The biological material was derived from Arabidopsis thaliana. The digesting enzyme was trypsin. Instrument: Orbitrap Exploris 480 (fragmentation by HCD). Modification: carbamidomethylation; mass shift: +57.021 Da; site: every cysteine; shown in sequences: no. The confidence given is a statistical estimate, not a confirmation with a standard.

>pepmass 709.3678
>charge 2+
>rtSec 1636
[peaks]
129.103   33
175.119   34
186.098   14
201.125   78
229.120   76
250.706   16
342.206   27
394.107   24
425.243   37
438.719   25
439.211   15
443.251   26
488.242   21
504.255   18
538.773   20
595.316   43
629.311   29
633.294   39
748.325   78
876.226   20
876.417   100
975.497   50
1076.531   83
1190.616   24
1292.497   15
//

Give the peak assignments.
  175.119 y1
  504.255 y4
  633.294 y5
  748.325 y6
  876.417 y7
  438.719 y7^2+
  975.497 y8
  488.242 y8^2+
  1076.531 y9
  538.773 y9^2+
  595.316 y10^2+
  229.120 b2
  342.206 b3
  443.251 b4
  425.243 b4-H2O
  201.125 a2

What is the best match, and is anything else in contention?
DIITVKDEQNSR [99%]

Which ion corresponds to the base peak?
That peak, m/z 876.417, is y7: the last 7 residues (KDEQNSR), charge 1+.